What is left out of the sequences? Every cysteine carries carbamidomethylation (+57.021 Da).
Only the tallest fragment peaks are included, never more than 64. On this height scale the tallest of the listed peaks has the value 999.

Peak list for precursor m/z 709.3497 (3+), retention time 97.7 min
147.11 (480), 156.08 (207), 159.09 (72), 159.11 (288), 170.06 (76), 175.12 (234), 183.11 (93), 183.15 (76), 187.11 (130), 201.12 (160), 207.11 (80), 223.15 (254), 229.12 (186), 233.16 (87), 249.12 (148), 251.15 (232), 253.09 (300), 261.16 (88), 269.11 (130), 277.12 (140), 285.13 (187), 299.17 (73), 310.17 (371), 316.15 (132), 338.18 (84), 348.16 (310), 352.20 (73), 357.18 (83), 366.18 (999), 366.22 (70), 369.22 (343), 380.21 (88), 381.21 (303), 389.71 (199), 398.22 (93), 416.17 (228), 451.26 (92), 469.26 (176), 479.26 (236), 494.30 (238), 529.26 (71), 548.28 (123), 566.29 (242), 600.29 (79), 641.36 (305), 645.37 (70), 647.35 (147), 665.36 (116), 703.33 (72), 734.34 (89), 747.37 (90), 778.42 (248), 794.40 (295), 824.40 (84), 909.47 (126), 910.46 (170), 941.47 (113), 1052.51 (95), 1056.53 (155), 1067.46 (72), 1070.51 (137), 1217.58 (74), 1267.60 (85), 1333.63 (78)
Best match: LDHLSVEFEFMHFLAYK (0.99)
PTMs: none
Molecular formula: C102H144N22O26S
Calculated monoisotopic mass: 2125.0343 Da
Backbone bonds with an ion: 15 of 16
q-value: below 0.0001
From protein: Uncharacterized protein (NITMOv2_3625, A0A0K2GHC7)
Observed mass: 2125.027 Da
Peak labels:
147.11 → y1
310.17 → y2
381.21 → y3
494.30 → y4
641.36 → y5
778.42 → y6
389.71 → y6++
909.47 → y7
1056.53 → y8
824.40 → y13++
229.12 → b2
366.18 → b3
479.26 → b4
566.29 → b5
665.36 → b6
794.40 → b7
941.47 → b8
1070.51 → b9
1217.58 → b10
348.16 → b3-H2O
548.28 → b5-H2O
647.35 → b6-H2O
1052.51 → b9-H2O
734.34 → b12-H2O++
201.12 → a2
338.18 → a3
451.26 → a4
159.11 → SV-CO internal
187.11 → SV internal
223.15 → HL-CO internal
233.16 → FL-CO internal
249.12 → EF-CO internal
251.15 → HL internal
253.09 → DH internal
261.16 → FL internal
269.11 → MH internal
277.12 → EF internal
285.13 → HF internal
316.15 → SVE internal
398.22 → HFL internal
416.17 → FMH internal
469.26 → HFLA internal

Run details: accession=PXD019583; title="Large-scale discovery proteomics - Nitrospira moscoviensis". Species of origin: Nitrospira moscoviensis. Recorded for this sample: run type: fraction series; strain: M-1; genome: NZ_CP011801.1; material: cells; medium: NOB mineral salts medium with nitrite; setting: membrane bioreactor, steady state; extract: soluble protein fraction, high pH reversed-phase fractionated; fraction: high pH fraction 8. Proteolytic enzyme: trypsin. Which instrument? Q Exactive.